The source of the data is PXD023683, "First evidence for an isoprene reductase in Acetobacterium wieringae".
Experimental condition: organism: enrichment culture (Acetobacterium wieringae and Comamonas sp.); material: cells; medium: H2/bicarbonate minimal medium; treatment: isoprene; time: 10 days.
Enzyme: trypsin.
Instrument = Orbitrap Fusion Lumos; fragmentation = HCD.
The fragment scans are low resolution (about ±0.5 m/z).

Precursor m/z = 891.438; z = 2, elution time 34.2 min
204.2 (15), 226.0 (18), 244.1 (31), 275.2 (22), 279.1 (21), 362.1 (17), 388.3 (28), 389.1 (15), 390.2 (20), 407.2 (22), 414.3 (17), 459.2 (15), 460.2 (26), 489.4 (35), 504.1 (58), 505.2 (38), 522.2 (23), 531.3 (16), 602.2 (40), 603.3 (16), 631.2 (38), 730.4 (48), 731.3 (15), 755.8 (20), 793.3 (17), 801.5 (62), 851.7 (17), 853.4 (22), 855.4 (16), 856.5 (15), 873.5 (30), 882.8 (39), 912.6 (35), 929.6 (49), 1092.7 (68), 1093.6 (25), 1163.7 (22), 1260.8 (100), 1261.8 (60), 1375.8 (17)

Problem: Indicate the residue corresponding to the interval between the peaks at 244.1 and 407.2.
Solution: Between the peaks lies a gap of 163.1, matching tyrosine (Y), for which the residue mass is 163.1.

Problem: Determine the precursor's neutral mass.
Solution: Neutral mass = 2 × (m/z − 1.00728) = 1780.861 Da.

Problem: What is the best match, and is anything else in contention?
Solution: QDYDPAYQAGALTLAGK
Confidence: 99%

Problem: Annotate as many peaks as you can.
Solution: 1260.8 -> y13, 1092.7 -> y11, 801.5 -> y9, 1261.8 -> y13+i, 504.1 -> b4-H2O, 929.6 -> y10, 730.4 -> y8, 602.2 -> b5-NH3, 882.8 -> prec-H2O^2, 631.2 -> y13^2, 489.4 -> y5, 244.1 -> b2, 388.3 -> y4, 1093.6 -> y11+i, 522.2 -> b4, 407.2 -> b3, 853.4 -> b7, 275.2 -> y3, 1163.7 -> y12, 390.2 -> b3-NH3, 226.0 -> b2-H2O, 1375.8 -> y14, 603.3 -> b5-NH3+i, 731.3 -> y8+i, 204.2 -> y2